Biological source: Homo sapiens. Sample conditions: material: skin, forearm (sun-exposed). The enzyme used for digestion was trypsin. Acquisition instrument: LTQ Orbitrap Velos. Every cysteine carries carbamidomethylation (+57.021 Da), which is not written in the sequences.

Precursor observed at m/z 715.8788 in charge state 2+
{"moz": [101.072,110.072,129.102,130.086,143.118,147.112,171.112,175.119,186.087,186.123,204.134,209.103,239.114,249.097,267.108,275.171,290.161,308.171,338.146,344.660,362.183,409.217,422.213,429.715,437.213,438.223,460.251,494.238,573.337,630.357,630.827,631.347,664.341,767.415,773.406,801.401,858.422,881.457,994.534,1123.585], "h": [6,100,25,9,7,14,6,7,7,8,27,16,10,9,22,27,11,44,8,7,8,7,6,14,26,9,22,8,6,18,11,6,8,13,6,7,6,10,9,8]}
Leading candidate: VAHEINHGIGQAGK, probability 99%
Modified residues: none; Error: +0.3 ppm; Share of listed intensity explained: 94%; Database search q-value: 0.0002; Neutral mass: 1429.743 Da
Ion assignments:
110.072  H immonium
308.171  b3
275.171  y3
204.134  y2
437.213  b4
129.102  y1-H2O
267.108  HE internal
460.251  y5
630.357  y7
209.103  AH internal
429.715  b8 2+
147.112  y1
767.415  y8
290.161  b3-H2O
630.827  y12 2+
239.114  HE-CO internal
881.457  y9
994.534  y10
130.086  y1-NH3
249.097  HE-H2O internal
664.341  b6
186.123  y2-H2O
338.146  AHE internal
1123.585  y11
494.238  HEIN internal
186.087  GQ internal
801.401  b7
143.118  a2
409.217  a4
422.213  INHG internal
171.112  b2
101.072  Q immonium
573.337  y6
773.406  a7
858.422  b8